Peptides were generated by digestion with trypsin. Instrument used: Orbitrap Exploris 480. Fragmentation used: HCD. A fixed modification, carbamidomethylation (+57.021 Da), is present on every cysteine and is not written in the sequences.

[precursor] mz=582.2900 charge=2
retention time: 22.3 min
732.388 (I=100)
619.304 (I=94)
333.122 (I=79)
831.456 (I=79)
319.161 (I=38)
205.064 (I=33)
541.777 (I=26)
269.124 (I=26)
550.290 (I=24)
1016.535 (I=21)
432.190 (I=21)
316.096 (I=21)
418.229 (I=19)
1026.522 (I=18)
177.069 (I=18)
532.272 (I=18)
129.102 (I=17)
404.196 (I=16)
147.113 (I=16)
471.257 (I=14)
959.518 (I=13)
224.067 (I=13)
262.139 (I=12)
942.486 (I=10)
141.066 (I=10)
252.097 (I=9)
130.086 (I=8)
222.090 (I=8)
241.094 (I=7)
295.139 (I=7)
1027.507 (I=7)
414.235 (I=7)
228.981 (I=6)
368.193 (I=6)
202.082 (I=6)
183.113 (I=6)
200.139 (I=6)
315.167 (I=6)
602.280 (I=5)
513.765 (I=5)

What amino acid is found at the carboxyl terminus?
K = lysine.

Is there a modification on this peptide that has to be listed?
Yes, this peptide has oxidation on M1.

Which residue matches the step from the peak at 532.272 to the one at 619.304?
Here the gap is 87.032, a match for serine (S) with its residue mass of 87.032.

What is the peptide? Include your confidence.
M[+15.9949]GQVISNVGDK
Confidence: very strong, 99%
Other contenders: none close

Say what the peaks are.
y1+ 147.11, y2+ 262.14, y3+ 319.16, y4+ 418.23, y5+ 532.27, y6+ 619.30, y7+ 732.39, y8+ 831.46, y9+ 959.52, y10+ 1016.54, b2+ 205.06, b3+ 333.12, b4+ 432.19, y1-H2O+ 129.10, y1-NH3+ 130.09, y6-NH3+ 602.28, y9-NH3+ 942.49, y9-H2O++ 471.26, b2-CH4SO+ 141.07, b3-CH4SO+ 269.12, b3-NH3+ 316.10, b4-CH4SO+ 368.19, a2+ 177.07, a4+ 404.20, parent-CH4SO++ 550.29, int SN 202.08, int ISN 315.17, int VISN 414.24

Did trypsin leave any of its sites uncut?
None present.

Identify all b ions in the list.
b2, b3 and b4.

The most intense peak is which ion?
At m/z 732.388: y7+, corresponding to the last 7 residues (ISNVGDK), charge 1+.

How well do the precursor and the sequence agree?
The calculated m/z equals 582.2899; accordingly, the error equals +0.2 ppm.